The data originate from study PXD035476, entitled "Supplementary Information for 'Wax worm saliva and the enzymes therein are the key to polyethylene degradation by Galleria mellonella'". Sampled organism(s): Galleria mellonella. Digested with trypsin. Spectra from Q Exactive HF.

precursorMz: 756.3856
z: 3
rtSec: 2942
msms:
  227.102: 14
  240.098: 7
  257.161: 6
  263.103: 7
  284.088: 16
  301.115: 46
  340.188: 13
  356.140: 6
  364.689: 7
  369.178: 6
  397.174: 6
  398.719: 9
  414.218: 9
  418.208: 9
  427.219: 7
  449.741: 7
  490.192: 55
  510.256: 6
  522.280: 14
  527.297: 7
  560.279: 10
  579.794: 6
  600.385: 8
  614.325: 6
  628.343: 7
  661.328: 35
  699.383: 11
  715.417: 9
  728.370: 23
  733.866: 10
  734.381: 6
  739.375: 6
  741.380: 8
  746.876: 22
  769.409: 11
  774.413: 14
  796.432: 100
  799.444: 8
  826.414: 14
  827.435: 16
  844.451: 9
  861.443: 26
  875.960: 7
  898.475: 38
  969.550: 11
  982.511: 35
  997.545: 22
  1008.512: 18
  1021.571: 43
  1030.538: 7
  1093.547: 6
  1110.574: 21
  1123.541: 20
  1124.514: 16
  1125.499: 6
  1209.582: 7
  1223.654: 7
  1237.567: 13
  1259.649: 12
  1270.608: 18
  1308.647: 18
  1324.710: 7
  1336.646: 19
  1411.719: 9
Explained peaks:
- 364.689: b_6++
- 414.218: b_7++
- 449.741: b_8++
- 527.297: RIEQ internal
- 560.279: y_4+
- 614.325: b_5+
- 661.328: y_5+
- 728.370: b_6+
- 774.413: y_6+
- 799.444: a_7+
- 827.435: b_7+
- 861.443: y_7+
- 898.475: b_8+
- 969.550: a_9+
- 997.545: b_9+
- 1008.512: y_8+
- 1123.541: y_9+
- 1259.649: b_11+
- 1270.608: y_10+
Leading candidate: SRIEQNVAVFDFSLTQQER
Probability correct: 99%
Next best: none in contention
Modified residues: none
Formula: C98H155N29O33
Share of listed intensity explained: 31%
From protein: Aldo-keto reductase AKR2E4-like (LOC113514035, A0ABM3N0R4)
Measured neutral mass: 2266.135 Da
Residues whose order the peaks leave open: S1-Q5, Q16-R19